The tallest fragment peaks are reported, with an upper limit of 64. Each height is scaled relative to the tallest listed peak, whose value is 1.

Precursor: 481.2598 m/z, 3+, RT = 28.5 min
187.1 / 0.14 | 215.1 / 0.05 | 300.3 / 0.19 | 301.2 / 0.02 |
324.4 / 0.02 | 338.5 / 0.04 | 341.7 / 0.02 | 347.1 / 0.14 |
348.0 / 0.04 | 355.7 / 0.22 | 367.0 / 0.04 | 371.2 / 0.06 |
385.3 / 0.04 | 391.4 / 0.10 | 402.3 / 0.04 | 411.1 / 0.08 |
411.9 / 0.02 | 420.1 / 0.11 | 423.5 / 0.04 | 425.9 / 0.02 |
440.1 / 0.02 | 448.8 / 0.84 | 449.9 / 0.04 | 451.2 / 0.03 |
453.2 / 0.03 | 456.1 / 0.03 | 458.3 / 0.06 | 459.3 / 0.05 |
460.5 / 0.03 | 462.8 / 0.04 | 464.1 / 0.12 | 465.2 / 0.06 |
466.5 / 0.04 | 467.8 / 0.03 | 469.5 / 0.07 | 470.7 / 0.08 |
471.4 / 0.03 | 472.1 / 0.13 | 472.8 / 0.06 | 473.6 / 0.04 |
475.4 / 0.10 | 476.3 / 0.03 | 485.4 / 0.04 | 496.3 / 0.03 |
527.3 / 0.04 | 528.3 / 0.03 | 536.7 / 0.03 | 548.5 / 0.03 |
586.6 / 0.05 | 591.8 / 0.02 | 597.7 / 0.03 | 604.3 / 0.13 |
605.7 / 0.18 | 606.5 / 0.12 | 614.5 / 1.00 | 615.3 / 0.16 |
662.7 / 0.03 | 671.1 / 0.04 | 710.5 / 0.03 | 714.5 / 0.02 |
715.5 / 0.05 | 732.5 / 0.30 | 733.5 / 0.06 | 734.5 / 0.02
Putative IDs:
* TIRNPQQQESLK | very strong, 99%
Chemical formula: C60H104N20O21
Intensity explained: 39%
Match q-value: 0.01
Protein match: BAG family molecular chaperone regulator 2 (BAG2, O95816)
Position in protein: 100-111
Species: Homo sapiens
Measured neutral mass: 1440.758 Da
Residues the ladder does not order: T1-I2, P5-Q6, Q8-K12
Annotated peaks: a2 (187.1), b2 (215.1), y3 or b6-H2O++ (347.1), b6++ (355.7), b3 (371.2), b7++ (420.1), b4 (485.4), y5 (604.3), y10++ (614.5), b6 (710.5), y6 (732.5), y6 isotope (733.5)

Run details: Source species: Homo sapiens. Digestion: trypsin. Fragment spectra were generated by CID and measured on LTQ Orbitrap Velos. The fragment scans are low resolution (about ±0.5 m/z).